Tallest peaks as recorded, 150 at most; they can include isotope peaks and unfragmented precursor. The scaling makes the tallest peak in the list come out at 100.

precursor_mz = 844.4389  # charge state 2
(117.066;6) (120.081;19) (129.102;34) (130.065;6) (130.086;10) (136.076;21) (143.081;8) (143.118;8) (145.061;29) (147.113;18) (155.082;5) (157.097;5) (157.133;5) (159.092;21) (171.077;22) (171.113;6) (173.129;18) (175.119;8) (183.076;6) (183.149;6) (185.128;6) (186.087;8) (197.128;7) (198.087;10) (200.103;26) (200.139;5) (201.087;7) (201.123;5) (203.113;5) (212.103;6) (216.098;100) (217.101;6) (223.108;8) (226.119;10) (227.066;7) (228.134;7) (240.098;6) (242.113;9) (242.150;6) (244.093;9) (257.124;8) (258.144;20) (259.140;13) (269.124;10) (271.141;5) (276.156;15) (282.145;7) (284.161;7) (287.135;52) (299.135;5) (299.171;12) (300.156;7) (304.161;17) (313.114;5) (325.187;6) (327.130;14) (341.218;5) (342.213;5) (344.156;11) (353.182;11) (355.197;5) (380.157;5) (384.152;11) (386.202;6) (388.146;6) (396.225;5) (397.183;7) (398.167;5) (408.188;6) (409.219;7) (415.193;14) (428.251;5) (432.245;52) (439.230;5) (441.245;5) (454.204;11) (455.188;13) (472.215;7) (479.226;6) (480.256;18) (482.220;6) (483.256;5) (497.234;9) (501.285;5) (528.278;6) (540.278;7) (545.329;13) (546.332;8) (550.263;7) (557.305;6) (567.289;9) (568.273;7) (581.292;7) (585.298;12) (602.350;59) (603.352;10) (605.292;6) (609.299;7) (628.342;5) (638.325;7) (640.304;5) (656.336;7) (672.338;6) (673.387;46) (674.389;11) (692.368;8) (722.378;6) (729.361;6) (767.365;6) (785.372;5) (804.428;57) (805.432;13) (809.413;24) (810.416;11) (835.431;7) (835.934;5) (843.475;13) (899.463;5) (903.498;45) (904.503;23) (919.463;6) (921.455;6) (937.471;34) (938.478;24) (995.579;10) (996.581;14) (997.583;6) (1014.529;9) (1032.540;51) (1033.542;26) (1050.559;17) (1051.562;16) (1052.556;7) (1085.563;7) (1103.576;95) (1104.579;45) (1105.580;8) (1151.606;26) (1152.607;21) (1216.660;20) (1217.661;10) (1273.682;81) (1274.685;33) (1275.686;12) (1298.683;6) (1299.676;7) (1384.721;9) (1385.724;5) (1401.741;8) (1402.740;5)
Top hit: SGAAQGLAEVMAGLGVEK
Probability correct: 0.99
PTMs: none; Formula: C71H122N20O25S; Precursor mass error: +1.3 ppm; Explained intensity: 66%; Backbone bonds with an ion: 15 of 17; Organism: Dicentrarchus labrax; Precursor neutral mass: 1686.863 Da
Fragment annotation:
m/z 147.113: y1
m/z 276.156: y2
m/z 432.245: y4
m/z 545.329: y5
m/z 602.350: y6
m/z 673.387: y7
m/z 804.428: y8
m/z 903.498: y9
m/z 1032.540: y10
m/z 1103.576: y11
m/z 1216.660: y12
m/z 1273.682: y13
m/z 1401.741: y14
m/z 145.061: b2
m/z 216.098: b3
m/z 287.135: b4
m/z 415.193: b5
m/z 472.215: b6
m/z 585.298: b7
m/z 656.336: b8
m/z 785.372: b9
m/z 129.102: y1-H2O
m/z 130.086: y1-NH3
m/z 258.144: y2-H2O
m/z 1014.529: y10-H2O
m/z 1085.563: y11-H2O
m/z 628.342: y13-H2O^2+
m/z 1384.721: y14-NH3
m/z 692.368: y14-H2O^2+
m/z 198.087: b3-H2O
m/z 269.124: b4-H2O
m/z 397.183: b5-H2O
m/z 398.167: b5-NH3
m/z 454.204: b6-H2O
m/z 455.188: b6-NH3
m/z 567.289: b7-H2O
m/z 568.273: b7-NH3
m/z 638.325: b8-H2O
m/z 767.365: b9-H2O
m/z 117.066: a2
m/z 259.140: a4
m/z 557.305: a7
m/z 835.431: prec-H2O^2+
m/z 143.081: AA internal
m/z 143.118: GL-CO internal
m/z 157.097: GV internal
m/z 157.133: LA-CO internal
m/z 171.113: GL internal
m/z 183.076: AE-H2O internal
m/z 185.128: LA internal
m/z 186.087: QG internal
m/z 200.103: AQ internal
m/z 201.087: AE internal
m/z 228.134: GLG internal
m/z 242.150: GLA internal
m/z 257.124: AQG internal
m/z 271.141: AAQ internal
m/z 282.145: AEV-H2O internal
m/z 299.171: QGL internal
m/z 300.156: AEV internal
m/z 217.101: b3 13C
m/z 546.332: y5 13C
m/z 603.352: y6 13C
m/z 674.389: y7 13C
m/z 805.432: y8 13C
m/z 835.934: prec-H2O^2+ 13C
m/z 904.503: y9 13C
m/z 1033.542: y10 13C
m/z 1104.579: y11 13C
m/z 1105.580: y11 13C2
m/z 1217.661: y12 13C
m/z 1274.685: y13 13C
m/z 1275.686: y13 13C2
m/z 1385.724: y14-NH3 13C
m/z 1402.740: y14 13C

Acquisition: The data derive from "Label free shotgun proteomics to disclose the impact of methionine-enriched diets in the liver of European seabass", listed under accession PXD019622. Taxon: Dicentrarchus labrax. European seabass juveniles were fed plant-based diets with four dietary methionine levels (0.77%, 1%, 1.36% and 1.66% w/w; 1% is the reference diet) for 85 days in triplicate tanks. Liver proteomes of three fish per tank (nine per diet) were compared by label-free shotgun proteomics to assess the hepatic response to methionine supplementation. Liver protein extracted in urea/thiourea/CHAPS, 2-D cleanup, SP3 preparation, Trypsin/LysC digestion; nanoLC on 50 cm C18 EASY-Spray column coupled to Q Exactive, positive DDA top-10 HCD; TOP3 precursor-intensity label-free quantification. The protease here was trypsin. Recorded on Q Exactive.